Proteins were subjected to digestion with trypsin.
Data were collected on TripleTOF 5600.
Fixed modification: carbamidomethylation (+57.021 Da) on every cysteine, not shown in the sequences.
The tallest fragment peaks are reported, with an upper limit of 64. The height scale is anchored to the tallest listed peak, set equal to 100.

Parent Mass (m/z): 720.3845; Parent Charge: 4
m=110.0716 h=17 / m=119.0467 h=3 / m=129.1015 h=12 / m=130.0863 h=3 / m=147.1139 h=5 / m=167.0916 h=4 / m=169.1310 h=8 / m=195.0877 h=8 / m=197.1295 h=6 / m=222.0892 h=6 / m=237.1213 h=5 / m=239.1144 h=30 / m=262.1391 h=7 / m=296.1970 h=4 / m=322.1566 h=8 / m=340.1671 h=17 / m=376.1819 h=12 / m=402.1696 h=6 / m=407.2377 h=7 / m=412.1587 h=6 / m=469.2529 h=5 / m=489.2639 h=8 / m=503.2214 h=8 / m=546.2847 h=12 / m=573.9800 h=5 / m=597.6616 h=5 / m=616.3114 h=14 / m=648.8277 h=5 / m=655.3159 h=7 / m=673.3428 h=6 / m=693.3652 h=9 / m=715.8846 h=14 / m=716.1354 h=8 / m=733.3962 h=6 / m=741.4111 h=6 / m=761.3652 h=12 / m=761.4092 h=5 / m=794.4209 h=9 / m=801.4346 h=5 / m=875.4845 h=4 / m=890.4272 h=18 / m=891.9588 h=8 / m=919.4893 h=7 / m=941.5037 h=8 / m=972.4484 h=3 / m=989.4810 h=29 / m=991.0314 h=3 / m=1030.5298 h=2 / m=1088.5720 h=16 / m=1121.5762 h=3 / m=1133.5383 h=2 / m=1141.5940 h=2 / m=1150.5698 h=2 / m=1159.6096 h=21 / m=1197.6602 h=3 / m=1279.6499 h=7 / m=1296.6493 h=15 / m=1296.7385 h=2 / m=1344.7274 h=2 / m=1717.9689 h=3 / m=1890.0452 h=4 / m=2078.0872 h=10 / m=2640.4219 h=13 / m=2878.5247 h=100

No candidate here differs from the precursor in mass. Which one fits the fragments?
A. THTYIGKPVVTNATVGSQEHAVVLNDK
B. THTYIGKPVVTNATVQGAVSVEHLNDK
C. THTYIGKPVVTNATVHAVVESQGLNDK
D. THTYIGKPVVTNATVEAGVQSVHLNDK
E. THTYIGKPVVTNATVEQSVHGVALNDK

Answer: C
b and y ions matched in the spectrum: 19 for A, 19 for B, 28 for C, 19 for D and 19 for E.

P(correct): 99%
Fragment matches: 110.07 is imm. H, 129.10 is y1-18, 130.09 is y1-17, 147.11 is y1, 197.13 is internal PV, 239.11 is b2, 262.14 is y2, 296.20 is internal PVV, 322.16 is b3-18, 340.17 is b3, 376.18 is y3, 489.26 is y4, 503.22 is b4, 546.28 is y5, 573.98 is b16^3, 597.66 is b17^3, 616.31 is b5, 648.83 is y12^2, 655.32 is b6-18, 673.34 is b6, 693.37 is y20^3, 715.88 is parent-18^4, 716.14 is parent-17^4, 733.40 is b14-18^2, 761.37 is y7, 801.43 is b7, 890.43 is y8, 891.96 is y17^2, 941.50 is y18^2, 972.45 is y9-17, 989.48 is y9, 991.03 is y19^2, 1030.53 is y20-18^2, 1088.57 is y10, 1141.59 is y11-18, 1159.61 is y11, 1197.66 is b11, 1279.65 is y12-17, 1296.65 is y12, 1890.05 is b18, 2078.09 is y20, 2640.42 is y25, 2878.52 is parent